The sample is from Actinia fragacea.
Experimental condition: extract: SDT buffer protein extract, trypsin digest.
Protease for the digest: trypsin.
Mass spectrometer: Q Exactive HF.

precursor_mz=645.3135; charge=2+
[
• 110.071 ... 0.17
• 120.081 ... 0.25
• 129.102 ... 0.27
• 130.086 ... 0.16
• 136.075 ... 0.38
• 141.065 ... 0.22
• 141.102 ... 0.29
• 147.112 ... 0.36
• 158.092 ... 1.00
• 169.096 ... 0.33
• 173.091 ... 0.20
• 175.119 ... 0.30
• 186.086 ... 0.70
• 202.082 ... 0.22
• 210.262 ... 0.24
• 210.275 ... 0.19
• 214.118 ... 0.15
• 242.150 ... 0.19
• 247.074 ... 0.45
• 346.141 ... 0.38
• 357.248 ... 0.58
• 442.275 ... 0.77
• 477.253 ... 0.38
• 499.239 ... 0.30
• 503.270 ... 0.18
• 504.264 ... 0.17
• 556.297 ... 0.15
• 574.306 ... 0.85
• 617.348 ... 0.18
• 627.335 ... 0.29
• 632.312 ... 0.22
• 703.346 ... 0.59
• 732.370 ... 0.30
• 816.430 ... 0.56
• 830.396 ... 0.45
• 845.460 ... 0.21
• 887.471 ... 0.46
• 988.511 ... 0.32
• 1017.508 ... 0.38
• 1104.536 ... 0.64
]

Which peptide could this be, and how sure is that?
NASGDIDIDEIK
Match confidence: 0.99
Other possibilities: none in contention

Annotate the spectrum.
y1-H2O (129.102) | y1-NH3 (130.086) | y1 (147.112) | a2 (158.092) | b2 (186.086) | y4 (504.264) | y5 (617.348) | y6 (732.370) | y7 (845.460) | y9 (1017.508) | y10 (1104.536)

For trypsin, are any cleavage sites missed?
No.

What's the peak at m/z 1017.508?
At m/z 1017.508 the ion is y9, which denotes the last 9 residues (GDIDIDEIK), charge 1+.

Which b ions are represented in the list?
b2.